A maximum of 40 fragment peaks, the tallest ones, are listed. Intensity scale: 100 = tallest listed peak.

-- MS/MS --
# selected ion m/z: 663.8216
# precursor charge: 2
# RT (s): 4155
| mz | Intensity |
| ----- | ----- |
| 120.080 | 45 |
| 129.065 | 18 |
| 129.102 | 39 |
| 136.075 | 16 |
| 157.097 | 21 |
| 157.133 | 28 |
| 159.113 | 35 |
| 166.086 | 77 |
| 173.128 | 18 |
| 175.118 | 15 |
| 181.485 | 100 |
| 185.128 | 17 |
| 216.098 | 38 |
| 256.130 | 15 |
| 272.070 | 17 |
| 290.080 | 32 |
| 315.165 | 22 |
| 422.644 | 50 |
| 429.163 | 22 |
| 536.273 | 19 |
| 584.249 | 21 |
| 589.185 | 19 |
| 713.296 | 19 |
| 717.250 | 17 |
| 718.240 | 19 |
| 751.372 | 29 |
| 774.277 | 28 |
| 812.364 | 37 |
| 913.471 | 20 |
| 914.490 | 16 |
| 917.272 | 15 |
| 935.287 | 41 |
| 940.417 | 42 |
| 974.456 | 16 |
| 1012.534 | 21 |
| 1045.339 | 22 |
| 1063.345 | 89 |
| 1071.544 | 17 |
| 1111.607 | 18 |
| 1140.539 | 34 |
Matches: {"SVSIQVEYMDR": "99%"}
Chemical formula: C56H91N15O20S
Calculated monoisotopic mass: 1325.6286 Da
Error: +0.1 ppm
Matched intensity: 20%
Backbone bonds with an ion: 6 of 10
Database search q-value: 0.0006
Organism: Homo sapiens
Cleavage: one end was not made by the enzyme
Order taken from the database: S1-V2, S3-I4, Y8-D10
Labelled peaks: immonium Y 136.075 | a2 159.113 | y1 175.118 | b3-H2O 256.130 | y4 584.249 | y5 713.296 | y6 812.364 | y7 940.417 | y9 1140.539

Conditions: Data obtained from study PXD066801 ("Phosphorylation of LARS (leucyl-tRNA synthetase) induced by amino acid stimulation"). Sample origin: Homo sapiens. Conditions of this sample: strain: HEK293T; material: cells; genotype: overexpression of FLAG-tagged LARS; extract: anti-FLAG affinity purification, in-gel digest of LARS band. The proteins underwent trypsin digestion. The experiment used Orbitrap Eclipse as its mass spectrometer.